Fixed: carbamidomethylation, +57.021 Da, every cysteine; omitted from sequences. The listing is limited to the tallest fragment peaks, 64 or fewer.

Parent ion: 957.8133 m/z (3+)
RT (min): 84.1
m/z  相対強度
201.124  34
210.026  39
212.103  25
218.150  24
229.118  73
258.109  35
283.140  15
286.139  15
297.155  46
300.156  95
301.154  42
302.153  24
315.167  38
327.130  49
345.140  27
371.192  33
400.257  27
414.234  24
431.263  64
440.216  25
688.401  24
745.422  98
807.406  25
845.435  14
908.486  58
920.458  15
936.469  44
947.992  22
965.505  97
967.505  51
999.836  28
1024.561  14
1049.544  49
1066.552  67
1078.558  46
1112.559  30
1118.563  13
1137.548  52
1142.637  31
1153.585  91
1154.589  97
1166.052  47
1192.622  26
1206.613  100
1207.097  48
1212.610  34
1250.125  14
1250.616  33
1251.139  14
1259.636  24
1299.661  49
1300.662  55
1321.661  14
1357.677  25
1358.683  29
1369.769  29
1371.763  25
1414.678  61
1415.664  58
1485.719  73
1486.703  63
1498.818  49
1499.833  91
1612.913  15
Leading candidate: DAASPLEKVCLIGCGFSTGYGSAVNVAK
Confidence: 90%
Mods: only the fixed ones
Chemical formula: C124H199N33O41S2
Matched intensity: 40%
Bonds covered: 12 of 27
Observed mass: 2870.418 Da
Order taken from the database: D1-A3, P5-C14, S22-V24, N25-V26, A27-K28
Interpreted peaks:
mz,ion
201.124,y2-NH3
218.150,y2
258.109,b3
315.167,int(GSAV)
327.130,b4-H2O
345.140,b4
414.234,y4-NH3
431.263,y4
688.401,y7
745.422,y8
908.486,y9
965.505,y10
1066.552,y11
1153.585,y12
1154.589,y12+i
1206.613,y23-H2O^2
1207.097,y23-NH3^2
1300.662,y13
1357.677,y14
1358.683,y14+i

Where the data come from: Organism of origin: Homo sapiens. Recorded for this sample: material: lung tissue; clinical group: adjacent non-malignant lung tissue; method: nanoLC-MS/MS, Q Exactive Plus, data-dependent, label-free. Precursor fragmentation: HCD.